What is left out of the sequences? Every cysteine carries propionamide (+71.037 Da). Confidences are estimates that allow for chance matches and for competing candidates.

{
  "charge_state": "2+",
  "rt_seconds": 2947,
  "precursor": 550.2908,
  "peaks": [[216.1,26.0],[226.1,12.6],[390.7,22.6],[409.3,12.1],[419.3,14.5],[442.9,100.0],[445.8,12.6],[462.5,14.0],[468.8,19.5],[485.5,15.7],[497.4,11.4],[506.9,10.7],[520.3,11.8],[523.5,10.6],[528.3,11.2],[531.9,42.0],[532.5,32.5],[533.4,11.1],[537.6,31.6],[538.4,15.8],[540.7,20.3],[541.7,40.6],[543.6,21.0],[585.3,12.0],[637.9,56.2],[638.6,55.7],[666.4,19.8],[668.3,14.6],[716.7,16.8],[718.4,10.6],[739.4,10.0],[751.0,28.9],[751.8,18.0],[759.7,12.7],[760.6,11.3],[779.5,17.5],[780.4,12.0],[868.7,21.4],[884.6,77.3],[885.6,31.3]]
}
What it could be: {"SQPALALDER": 0.99}
Modified residues: none
Elemental formula: C46H78N14O17
Calculated mass: 1098.5669 Da
Mass error: +0.1 ppm
Source protein: Microtubule-associated protein 1B (MAP1B, P46821)
Protein positions: 1486-1495
Organism: Homo sapiens
Measured neutral mass: 1098.567 Da
Stretches of unproven order: P3-A4, D8-R10
Marked peaks: 442.9 y(8)^2 | 884.6 y(8) | 541.7 parent-H2O^2 | 532.5 y(4) | 885.6 y(8) M+1 | 216.1 b(2) | 779.5 b(8)-NH3 | 716.7 y(6) | 419.3 y(3) | 585.3 y(5)-H2O | 497.4 b(5) | 533.4 y(4) M+1 | 506.9 y(9)^2

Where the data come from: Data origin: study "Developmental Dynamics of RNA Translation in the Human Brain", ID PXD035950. The sample analysed here came from Homo sapiens. Recorded for this sample: material: neurons. Enzymatic digestion was performed using trypsin. Fragmentation: CID; instrument: LTQ Orbitrap Velos. Low-resolution MS/MS; allow 0.5 m/z on fragment masses.